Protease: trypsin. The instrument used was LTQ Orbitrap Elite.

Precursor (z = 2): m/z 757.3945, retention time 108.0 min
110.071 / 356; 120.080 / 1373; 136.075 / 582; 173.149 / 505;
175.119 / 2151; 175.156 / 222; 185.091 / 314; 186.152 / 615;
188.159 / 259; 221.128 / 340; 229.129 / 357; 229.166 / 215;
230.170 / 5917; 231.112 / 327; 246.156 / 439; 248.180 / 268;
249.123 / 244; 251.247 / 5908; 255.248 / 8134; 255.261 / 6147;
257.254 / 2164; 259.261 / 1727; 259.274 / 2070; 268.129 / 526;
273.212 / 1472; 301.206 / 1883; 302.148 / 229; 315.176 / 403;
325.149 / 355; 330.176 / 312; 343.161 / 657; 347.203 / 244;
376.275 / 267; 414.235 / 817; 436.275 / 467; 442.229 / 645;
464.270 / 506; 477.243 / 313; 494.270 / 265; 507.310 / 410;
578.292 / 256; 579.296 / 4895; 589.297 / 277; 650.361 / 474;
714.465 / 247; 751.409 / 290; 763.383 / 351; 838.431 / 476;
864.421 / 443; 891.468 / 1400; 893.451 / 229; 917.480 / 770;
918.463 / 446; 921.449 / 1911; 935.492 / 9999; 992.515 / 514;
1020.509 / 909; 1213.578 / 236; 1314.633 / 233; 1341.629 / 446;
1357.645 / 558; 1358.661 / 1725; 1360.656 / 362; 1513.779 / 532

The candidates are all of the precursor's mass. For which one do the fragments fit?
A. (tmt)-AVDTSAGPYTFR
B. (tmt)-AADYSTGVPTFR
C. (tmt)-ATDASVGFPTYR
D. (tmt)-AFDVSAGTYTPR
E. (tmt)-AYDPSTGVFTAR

E, that is, (tmt)-AYDPSTGVFTAR. b and y ions matched: 3 for A, 3 for B, 3 for C, 3 for D and 16 for E.

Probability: 99%
Peak annotations: 120.080 (imm. F), 136.075 (imm. Y), 175.119 (y1), 185.091 (PS internal), 221.128 (FT-CO internal), 229.129 (y2-NH3), 230.170 (cleaved tag), 231.112 (FT-H2O internal), 246.156 (y2), 249.123 (FT internal), 273.212 (a1), 301.206 (b1), 330.176 (y3-NH3), 343.161 (PSTG internal), 347.203 (y3), 436.275 (a2), 442.229 (PSTGV internal), 464.270 (b2), 477.243 (y4-NH3), 494.270 (y4), 579.296 (b3), 589.297 (PSTGVF internal), 650.361 (y6), 751.409 (y7), 763.383 (b5), 838.431 (y8), 864.421 (b6), 893.451 (a7), 917.480 (y9-H2O), 918.463 (y9-NH3), 921.449 (b7), 935.492 (y9), 1020.509 (b8), 1213.578 (y11), 1513.779 (precursor)